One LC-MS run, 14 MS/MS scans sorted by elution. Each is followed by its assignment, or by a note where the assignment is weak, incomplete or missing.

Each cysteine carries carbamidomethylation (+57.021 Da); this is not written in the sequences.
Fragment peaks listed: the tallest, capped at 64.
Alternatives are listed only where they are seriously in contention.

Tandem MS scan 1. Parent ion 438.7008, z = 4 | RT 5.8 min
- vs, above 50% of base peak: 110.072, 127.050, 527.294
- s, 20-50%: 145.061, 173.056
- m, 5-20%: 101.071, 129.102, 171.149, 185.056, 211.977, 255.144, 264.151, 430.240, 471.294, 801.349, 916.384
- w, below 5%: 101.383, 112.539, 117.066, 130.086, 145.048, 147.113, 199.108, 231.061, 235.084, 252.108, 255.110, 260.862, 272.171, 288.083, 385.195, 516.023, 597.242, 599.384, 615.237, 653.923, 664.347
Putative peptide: GDDGRGGGSGGTNHPSAPR (0.90)
Precursor error: +0.5 ppm | Protein match: Protein PRRC2A (Prrc2a, Q7TSC1) | Measured neutral mass: 1750.774 Da
Peak labels:
mz,ion
527.294,y5
110.072,Imm-H
173.056,b2
145.061,a2
430.240,y4
264.151,y5 2+
255.144,y2-NH3
272.171,y2
664.347,y6
231.061,int. DD
288.083,b3
252.108,int. NH
615.237,b7
597.242,b7-H2O

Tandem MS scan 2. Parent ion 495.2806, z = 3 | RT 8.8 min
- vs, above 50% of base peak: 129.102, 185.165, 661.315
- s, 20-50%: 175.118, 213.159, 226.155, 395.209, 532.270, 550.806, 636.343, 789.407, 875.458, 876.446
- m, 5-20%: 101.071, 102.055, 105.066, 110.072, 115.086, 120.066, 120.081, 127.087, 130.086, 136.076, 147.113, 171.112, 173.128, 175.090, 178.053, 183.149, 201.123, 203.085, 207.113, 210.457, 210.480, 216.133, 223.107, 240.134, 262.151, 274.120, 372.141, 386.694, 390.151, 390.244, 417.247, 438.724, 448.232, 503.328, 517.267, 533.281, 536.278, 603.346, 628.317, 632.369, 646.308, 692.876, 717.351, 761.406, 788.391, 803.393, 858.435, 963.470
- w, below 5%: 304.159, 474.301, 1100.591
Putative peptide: VLGNPKNEELKSR (0.99)
Precursor error: +3.0 ppm | Protein match: Myosin light chain 6B (Myl6b, Q8CI43) | Measured neutral mass: 1482.820 Da
Peak labels:
mz,ion
185.165,a2
875.458,y7
175.118,y1
550.806,y9 2+
636.343,y11 2+
213.159,b2
102.055,Imm-E
692.876,y12 2+
262.151,y2
390.244,y3
503.328,y4
632.369,y5
761.406,y6
858.435,y7-NH3
1100.591,y9

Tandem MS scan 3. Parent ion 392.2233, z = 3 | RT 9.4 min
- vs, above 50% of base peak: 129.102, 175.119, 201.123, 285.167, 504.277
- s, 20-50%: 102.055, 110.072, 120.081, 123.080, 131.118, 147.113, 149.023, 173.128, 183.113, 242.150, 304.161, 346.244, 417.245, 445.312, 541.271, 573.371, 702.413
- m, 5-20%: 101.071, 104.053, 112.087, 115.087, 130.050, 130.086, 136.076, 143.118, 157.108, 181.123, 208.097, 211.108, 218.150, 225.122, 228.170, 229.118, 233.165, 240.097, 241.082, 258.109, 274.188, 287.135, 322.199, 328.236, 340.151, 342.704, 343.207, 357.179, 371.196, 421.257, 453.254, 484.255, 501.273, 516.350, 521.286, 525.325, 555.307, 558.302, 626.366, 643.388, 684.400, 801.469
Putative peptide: KRSEGLSLER (0.99)
Precursor error: +1.3 ppm | Protein match: Hepatoma-derived growth factor-related protein 2 (Hdgfl2, Q3UMU9) | Measured neutral mass: 1173.648 Da
Peak labels:
mz,ion
504.277,y4
175.119,y1
541.271,b5-NH3
304.161,y2
417.245,y3
102.055,Imm-E
558.302,b5
371.196,b7-NH3 2+
287.135,y2-NH3
501.273,b4
112.087,Imm-R-NH3
157.108,y1-H2O
484.255,b4-NH3

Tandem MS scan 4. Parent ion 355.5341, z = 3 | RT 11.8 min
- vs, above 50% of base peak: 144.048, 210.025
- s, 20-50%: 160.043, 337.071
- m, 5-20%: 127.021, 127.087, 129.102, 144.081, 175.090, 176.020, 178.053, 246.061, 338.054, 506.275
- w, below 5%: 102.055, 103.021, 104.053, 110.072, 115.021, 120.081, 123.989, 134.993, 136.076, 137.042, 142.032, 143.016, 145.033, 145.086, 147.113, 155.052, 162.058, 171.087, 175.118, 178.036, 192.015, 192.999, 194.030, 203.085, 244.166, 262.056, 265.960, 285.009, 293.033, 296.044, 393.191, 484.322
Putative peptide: LNESHVLPR (0.55)
Measured neutral mass: 1063.580 Da
Peak labels:
mz,ion
175.118,y1
110.072,Imm-H
484.322,y4
102.055,Imm-E

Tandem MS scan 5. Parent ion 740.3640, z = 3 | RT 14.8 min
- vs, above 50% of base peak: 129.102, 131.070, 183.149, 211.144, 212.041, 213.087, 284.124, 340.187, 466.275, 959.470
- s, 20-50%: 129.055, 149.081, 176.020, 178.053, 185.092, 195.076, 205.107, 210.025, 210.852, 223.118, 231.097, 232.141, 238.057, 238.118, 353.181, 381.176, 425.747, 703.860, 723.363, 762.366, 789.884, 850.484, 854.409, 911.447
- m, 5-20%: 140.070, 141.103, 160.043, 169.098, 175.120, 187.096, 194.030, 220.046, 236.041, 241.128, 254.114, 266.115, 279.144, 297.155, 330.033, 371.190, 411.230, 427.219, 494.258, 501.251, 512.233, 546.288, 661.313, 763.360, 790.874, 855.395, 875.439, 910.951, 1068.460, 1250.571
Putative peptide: ETAPLEGDQQQGDERVPPPR (0.90)
Precursor error: +3.9 ppm | Protein match: Y-box-binding protein 2 (Ybx2, Q9Z2C8) | Measured neutral mass: 2218.070 Da
Peak labels:
mz,ion
213.087,b2-H2O
466.275,y4
959.470,y17 2+
340.187,int. PLE
284.124,b3-H2O
789.884,y14 2+
854.409,y15 2+
231.097,b2
381.176,b4-H2O
703.860,y12 2+
850.484,y7
911.447,y16 2+ iso1
425.747,y7 2+
175.120,y1
910.951,y16 2+
512.233,int. PLEGD
494.258,b5-H2O

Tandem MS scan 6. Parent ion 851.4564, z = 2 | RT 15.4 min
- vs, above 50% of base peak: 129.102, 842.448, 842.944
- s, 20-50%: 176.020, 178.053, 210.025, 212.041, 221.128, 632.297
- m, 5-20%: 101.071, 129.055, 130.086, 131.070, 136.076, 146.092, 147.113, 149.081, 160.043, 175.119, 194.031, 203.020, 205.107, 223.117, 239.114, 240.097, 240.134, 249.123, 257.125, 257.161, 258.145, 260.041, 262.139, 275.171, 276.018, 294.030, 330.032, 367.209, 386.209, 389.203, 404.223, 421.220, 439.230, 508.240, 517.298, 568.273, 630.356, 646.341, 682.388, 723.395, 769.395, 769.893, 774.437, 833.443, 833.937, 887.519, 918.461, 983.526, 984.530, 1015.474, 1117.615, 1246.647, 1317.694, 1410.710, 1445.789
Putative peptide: QQKAETELKELEQK (0.99)
Precursor error: +2.2 ppm | Protein match: Myosin-11 (Myh11, O08638) | Measured neutral mass: 1700.898 Da
Peak labels:
mz,ion
842.944,p-NH3 2+
842.448,p-H2O 2+
129.102,y1-H2O
1317.694,y11
275.171,y2
239.114,b2-H2O
517.298,y4
1117.615,y9
147.113,y1
258.145,y2-NH3
1246.647,y10
439.230,b4-NH3
1445.789,y12
646.341,y5
257.125,b2
723.395,y12 2+
257.161,y2-H2O
774.437,y6
887.519,y7
240.097,b2-NH3
367.209,b3-H2O
386.209,y3-H2O
568.273,b5-NH3
769.893,b13-NH3 2+
1410.710,b12-NH3
101.071,a1
130.086,y1-NH3
769.395,b13-H2O 2+

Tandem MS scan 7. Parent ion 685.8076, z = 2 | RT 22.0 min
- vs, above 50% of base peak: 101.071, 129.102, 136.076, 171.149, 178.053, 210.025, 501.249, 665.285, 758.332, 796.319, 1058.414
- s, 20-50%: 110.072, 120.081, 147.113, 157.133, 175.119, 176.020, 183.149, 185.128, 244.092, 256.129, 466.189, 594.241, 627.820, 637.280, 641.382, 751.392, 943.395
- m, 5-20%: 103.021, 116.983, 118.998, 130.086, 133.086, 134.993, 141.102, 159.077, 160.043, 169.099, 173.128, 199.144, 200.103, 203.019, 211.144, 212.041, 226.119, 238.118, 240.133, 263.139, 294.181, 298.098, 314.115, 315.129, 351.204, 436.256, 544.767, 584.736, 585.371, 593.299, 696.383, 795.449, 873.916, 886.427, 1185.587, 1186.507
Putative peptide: LAQDFMAQCMR (0.99)
Precursor error: +4.8 ppm | Protein match: Centrosomal protein of 170 kDa protein B (Cep170b, Q80U49) | Measured neutral mass: 1369.601 Da
Peak labels:
mz,ion
665.285,y5
796.319,y6
1058.414,y8
101.071,Imm-Q
943.395,y7
157.133,a2
120.081,Imm-F
175.119,y1
185.128,b2
594.241,y4
466.189,y3
315.129,int. AQD
584.736,y9-H2O 2+

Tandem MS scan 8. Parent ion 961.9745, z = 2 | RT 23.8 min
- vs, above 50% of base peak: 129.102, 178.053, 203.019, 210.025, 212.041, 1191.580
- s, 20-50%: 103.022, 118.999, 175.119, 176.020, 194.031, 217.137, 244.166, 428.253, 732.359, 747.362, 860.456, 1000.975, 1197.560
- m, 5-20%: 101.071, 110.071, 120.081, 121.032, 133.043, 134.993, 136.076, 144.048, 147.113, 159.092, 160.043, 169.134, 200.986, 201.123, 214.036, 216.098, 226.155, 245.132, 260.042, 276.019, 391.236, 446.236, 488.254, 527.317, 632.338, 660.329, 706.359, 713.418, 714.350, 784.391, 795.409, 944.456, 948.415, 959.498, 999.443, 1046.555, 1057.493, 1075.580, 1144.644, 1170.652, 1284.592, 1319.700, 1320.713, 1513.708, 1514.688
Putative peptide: KMEETIPDQQNFAFPK (0.90)
Precursor error: +5.2 ppm | Protein match: Meiosis-specific coiled-coil domain-containing protein MEIOC (Meioc, A2AG06) | Measured neutral mass: 1921.934 Da
Peak labels:
mz,ion
129.102,y1-H2O
1191.580,y10
244.166,y2
732.359,b6
147.113,y1
714.350,b6-H2O
120.081,Imm-F
101.071,Imm-Q
226.155,y2-H2O
1514.688,b13-H2O
391.236,y3
706.359,y6-NH3

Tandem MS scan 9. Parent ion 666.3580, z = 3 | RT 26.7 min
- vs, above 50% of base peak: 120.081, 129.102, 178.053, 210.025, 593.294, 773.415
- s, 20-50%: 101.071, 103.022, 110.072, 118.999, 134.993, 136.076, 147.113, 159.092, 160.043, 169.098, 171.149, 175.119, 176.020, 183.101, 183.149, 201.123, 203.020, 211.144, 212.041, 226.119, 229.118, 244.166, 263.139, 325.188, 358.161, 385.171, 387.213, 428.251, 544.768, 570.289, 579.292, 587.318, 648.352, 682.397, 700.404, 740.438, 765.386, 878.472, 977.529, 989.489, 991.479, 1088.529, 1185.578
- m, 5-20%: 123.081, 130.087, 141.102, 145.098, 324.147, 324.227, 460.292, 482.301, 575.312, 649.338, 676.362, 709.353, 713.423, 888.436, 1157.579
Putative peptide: ASPLLLSSAPATDPTDAITR (0.90)
Precursor error: +2.2 ppm | Protein match: DISP complex protein LRCH3 (Lrch3, Q8BVU0) | Measured neutral mass: 1996.052 Da
Peak labels:
mz,ion
773.415,y7
387.213,y7 2+
175.119,y1
570.289,y11-H2O 2+
989.489,y9
579.292,y11 2+
482.301,b5
676.362,y6
888.436,y8
460.292,y4
575.312,y5
1157.579,y11

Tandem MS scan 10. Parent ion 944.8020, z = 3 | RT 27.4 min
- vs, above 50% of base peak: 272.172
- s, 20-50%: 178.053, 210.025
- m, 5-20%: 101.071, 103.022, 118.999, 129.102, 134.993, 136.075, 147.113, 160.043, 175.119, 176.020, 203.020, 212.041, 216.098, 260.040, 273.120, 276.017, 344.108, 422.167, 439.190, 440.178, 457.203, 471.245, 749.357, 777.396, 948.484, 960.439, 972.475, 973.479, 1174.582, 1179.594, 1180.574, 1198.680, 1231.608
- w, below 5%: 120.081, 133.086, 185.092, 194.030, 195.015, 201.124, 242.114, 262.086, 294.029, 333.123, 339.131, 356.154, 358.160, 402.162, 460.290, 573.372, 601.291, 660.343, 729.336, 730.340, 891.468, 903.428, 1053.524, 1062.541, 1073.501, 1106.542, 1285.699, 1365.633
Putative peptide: TNGTTPGVTIMQTDALGPAFENTKDPR (0.90)
Precursor error: +2.9 ppm | Measured neutral mass: 2831.384 Da
Peak labels:
mz,ion
272.172,y2
216.098,b2
1179.594,y22 2+
457.203,b5-H2O
1231.608,y11
175.119,y1
273.120,b3
1174.582,y10
101.071,Imm-Q
356.154,b4-H2O
120.081,Imm-F

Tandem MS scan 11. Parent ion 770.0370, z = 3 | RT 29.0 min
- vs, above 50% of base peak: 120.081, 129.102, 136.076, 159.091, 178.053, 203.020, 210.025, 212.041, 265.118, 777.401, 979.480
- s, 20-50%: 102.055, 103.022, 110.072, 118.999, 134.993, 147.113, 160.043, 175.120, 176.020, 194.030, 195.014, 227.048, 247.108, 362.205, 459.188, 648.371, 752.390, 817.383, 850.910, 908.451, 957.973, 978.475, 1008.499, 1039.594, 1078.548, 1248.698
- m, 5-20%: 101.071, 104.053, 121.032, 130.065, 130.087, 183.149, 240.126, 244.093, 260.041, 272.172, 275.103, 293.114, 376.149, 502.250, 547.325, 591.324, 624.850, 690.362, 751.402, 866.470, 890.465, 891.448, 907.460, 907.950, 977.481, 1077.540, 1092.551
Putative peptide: EYTTICRLESFMETGKGASK (0.99)
Precursor error: +0.7 ppm | Protein match: Interferon-inducible double-stranded RNA-dependent protein kinase activator A (Prkra, Q9WTX2) | Measured neutral mass: 2307.089 Da
Peak labels:
mz,ion
265.118,a2
129.102,y1-H2O
136.076,Imm-Y
120.081,Imm-F
777.401,y8
1008.499,y18 2+
648.371,y7
908.451,y9
147.113,y1
957.973,y17 2+
362.205,y4
102.055,a1
850.910,y15 2+
293.114,b2
547.325,y6
376.149,b3-H2O
130.087,y1-NH3
907.460,y16 2+
104.053,Imm-M
275.103,b2-H2O

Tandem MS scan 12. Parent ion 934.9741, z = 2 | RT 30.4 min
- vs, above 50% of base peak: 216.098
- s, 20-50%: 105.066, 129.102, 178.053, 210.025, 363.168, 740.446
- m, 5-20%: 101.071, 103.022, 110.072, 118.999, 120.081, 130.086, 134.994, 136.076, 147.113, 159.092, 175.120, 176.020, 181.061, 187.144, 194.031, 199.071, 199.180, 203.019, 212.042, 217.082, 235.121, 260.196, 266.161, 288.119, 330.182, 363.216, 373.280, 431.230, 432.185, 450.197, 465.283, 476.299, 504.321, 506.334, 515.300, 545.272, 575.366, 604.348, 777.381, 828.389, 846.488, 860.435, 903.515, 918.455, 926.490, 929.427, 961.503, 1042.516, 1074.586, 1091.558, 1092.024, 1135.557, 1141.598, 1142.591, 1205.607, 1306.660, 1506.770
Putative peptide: SQFSLTNGMYPHKLVF (0.99)
Precursor error: +2.4 ppm | Protein match: Large ribosomal subunit protein eL6 (Rpl6, P47911) | Measured neutral mass: 1867.934 Da
Peak labels:
mz,ion
216.098,b2
740.446,y6
363.168,b3
575.366,int. PHKLV
363.216,int. PHK
110.072,Imm-H
120.081,Imm-F
432.185,b4-H2O
1306.660,y11
476.299,int. PHKL
450.197,b4
1091.558,y9
506.334,y4
545.272,b5-H2O
1205.607,y10
199.071,b2-NH3
1506.770,y13
903.515,y7
136.076,Imm-Y
101.071,Imm-Q

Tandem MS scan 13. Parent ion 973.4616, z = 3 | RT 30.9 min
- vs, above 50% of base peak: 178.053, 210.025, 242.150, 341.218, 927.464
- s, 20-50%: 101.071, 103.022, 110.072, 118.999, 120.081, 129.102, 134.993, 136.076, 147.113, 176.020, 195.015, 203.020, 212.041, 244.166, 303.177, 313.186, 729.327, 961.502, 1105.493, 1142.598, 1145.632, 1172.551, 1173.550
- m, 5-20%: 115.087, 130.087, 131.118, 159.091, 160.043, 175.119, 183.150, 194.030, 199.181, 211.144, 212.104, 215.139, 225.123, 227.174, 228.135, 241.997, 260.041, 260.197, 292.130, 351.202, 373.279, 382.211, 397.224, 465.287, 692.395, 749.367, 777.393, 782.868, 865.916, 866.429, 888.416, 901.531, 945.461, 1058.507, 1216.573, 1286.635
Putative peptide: LQAPLWPSSLGITDCCQYVTSCHPK (0.90)
Precursor error: +2.4 ppm | Protein match: Protein angel homolog 1 (Angel1, Q8VCU0) | Measured neutral mass: 2917.363 Da
Peak labels:
mz,ion
242.150,b2
129.102,y1-H2O
136.076,Imm-Y
1105.493,y19 2+
147.113,y1
313.186,b3
244.166,y2
729.327,y6
110.072,Imm-H
101.071,Imm-Q
159.091,Imm-W
130.087,y1-NH3
225.123,b2-NH3

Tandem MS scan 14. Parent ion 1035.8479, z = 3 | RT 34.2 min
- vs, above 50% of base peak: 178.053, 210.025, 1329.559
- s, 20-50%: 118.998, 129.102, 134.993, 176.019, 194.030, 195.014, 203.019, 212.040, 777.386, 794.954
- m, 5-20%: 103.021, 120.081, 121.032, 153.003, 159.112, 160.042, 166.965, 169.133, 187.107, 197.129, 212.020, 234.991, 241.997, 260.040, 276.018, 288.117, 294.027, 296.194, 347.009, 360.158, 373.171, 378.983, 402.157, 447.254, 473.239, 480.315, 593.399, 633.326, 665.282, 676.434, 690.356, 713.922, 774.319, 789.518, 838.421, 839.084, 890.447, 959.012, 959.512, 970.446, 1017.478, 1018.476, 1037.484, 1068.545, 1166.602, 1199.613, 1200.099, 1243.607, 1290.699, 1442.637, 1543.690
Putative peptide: SVGETANDPVPVVLALTLPSESHSNEETGR (0.60)
Measured neutral mass: 3104.522 Da
Peak labels:
mz,ion
1329.559,y12
1068.545,y20 2+
1166.602,y22 2+
159.112,a2
665.282,y12 2+
1543.690,y14
187.107,b2
774.319,b8
1442.637,y13
970.446,b10
373.171,b4

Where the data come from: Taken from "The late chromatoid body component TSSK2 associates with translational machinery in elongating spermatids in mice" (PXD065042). The sample was obtained from Mus musculus. Cleavage enzyme: trypsin. The fragmentation method was HCD, and the measurements were made on Q Exactive HF.